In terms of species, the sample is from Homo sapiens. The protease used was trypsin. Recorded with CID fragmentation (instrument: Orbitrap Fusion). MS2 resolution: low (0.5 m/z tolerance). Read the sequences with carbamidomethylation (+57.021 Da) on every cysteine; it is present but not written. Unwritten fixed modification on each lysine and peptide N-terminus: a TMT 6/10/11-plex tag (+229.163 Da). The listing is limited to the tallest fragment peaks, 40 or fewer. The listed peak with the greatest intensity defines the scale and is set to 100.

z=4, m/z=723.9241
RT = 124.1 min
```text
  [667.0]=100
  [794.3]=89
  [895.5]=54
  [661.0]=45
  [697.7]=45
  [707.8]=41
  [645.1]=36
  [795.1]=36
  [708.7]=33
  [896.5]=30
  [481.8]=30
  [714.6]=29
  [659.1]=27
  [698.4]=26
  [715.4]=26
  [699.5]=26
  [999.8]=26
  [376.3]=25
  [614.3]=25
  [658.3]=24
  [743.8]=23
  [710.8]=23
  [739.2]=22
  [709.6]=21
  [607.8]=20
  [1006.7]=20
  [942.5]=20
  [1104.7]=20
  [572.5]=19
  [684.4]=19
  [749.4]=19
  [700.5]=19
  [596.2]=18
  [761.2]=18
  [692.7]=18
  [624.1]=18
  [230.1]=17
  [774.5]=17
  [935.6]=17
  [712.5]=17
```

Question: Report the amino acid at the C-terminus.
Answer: Lysine (K)

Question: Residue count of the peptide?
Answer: The peptide has 24 residues.

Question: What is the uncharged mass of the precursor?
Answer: Result 2891.667 Da; calc: (m/z − 1.00728) × 4.

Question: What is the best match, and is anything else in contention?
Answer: AEPSLPAPNTVTAVTAAHILHPVK (99%)

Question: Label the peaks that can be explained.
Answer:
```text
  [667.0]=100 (y17+++)
  [794.3]=89 (y13++)
  [895.5]=54 (b7)
  [661.0]=45 (?)
  [697.7]=45 (?)
  [707.8]=41 (?)
  [645.1]=36 (?)
  [795.1]=36 (?)
  [708.7]=33 (?)
  [896.5]=30 (b7 iso1)
  [481.8]=30 (?)
  [714.6]=29 (?)
  [659.1]=27 (?)
  [698.4]=26 (?)
  [715.4]=26 (?)
  [699.5]=26 (?)
  [999.8]=26 (y17++)
  [376.3]=25 (y1)
  [614.3]=25 (b4)
  [658.3]=24 (y10++)
  [743.8]=23 (y12++)
  [710.8]=23 (?)
  [739.2]=22 (?)
  [709.6]=21 (?)
  [607.8]=20 (y9++)
  [1006.7]=20 (?)
  [942.5]=20 (?)
  [1104.7]=20 (?)
  [572.5]=19 (y3 or y8++)
  [684.4]=19 (?)
  [749.4]=19 (?)
  [700.5]=19 (?)
  [596.2]=18 (?)
  [761.2]=18 (?)
  [692.7]=18 (?)
  [624.1]=18 (?)
  [230.1]=17 (?)
  [774.5]=17 (b21+++)
  [935.6]=17 (y6)
  [712.5]=17 (?)
```